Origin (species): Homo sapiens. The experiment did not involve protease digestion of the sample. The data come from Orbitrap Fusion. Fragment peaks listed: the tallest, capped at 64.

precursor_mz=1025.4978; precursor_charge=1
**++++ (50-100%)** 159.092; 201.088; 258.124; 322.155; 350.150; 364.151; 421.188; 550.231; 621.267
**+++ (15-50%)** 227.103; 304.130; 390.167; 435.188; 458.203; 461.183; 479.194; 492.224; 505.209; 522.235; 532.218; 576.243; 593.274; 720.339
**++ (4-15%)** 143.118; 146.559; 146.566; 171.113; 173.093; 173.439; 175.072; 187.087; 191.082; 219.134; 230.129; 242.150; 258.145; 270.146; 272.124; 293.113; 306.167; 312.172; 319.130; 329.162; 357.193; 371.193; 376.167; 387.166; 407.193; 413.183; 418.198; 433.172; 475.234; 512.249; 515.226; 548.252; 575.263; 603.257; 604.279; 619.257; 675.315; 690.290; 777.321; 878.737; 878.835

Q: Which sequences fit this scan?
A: AEYWAVSSL
Probability correct: 99%

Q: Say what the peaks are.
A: 621.267 is b5 | 550.231 is b4 | 364.151 is b3 | 421.188 is int. YWA | 159.092 is imm(W) | 201.088 is b2 | 461.183 is int. EYW-H2O | 522.235 is a4 | 479.194 is int. EYW | 532.218 is b4-H2O | 593.274 is a5 | 720.339 is b6 | 357.193 is int. WAV | 219.134 is y2 | 306.167 is y3 | 173.093 is a2 | 603.257 is b5-H2O | 258.145 is int. AVS

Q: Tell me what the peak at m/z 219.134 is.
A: Ion y2 is the peak at m/z 219.134: the last 2 residues (SL), charge 1+.